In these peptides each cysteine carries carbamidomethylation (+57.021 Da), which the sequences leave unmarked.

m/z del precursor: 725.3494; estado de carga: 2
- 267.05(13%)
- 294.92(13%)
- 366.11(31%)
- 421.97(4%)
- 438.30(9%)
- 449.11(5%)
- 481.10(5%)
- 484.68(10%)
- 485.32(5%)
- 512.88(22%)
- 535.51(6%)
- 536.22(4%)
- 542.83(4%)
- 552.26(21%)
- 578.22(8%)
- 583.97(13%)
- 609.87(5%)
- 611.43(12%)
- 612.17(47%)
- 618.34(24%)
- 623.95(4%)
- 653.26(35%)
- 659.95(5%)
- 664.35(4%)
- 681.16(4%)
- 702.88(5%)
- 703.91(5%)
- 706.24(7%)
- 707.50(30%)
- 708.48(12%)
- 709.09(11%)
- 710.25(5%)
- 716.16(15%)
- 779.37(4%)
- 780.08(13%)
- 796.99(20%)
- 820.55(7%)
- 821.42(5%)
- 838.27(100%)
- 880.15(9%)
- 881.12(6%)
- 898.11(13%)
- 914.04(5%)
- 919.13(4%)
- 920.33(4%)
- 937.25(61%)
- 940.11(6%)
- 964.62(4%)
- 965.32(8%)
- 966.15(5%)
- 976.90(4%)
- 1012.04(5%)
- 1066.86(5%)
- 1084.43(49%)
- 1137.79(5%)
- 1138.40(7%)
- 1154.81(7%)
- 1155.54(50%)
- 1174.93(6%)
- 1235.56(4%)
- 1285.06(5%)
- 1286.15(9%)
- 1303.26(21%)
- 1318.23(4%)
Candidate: MYAFVNATNYQK
Confidence: confident, 99%
Modified residues: none
Chemical formula: C66H96N16O19S
Precursor mass error: +5.8 ppm
Share of listed intensity explained: 68%
Backbone bonds with an ion: 9 of 11
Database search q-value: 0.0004
Protein match: CvpA family protein (C8U37_10541, A0A2T5IMU3)
Observed mass: 1448.684 Da
Identified fragments: 267.05 is a2; 294.92 is b2; 366.11 is b3; 438.30 is y3; 512.88 is b4; 542.83 is y9^2+; 552.26 is y4; 578.22 is y10^2+; 583.97 is a5; 612.17 is b5; 653.26 is y5; 659.95 is y11^2+; 706.24 is y6-H2O; 709.09 is b6-NH3; 710.25 is b6-NH3 M+1; 716.16 is precursor-H2O^2+; 779.37 is b7-H2O; 780.08 is b7-NH3; 838.27 is y7; 880.15 is b8-H2O; 898.11 is b8; 937.25 is y8; 1084.43 is y9; 1138.40 is y10-NH3; 1155.54 is y10; 1303.26 is b11

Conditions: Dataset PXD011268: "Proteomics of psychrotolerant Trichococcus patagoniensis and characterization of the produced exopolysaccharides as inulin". Sample organism: Trichococcus patagoniensis. The sample: strain: DSM 18806T; material: cells; treatment: growth at 0 °C; extract: French press lysate, in-gel tryptic digest; fraction: gel slice b. Proteins were proteolysed with trypsin. Acquisition: CID on LTQ Orbitrap. Low-resolution MS/MS; allow 0.5 m/z on fragment masses.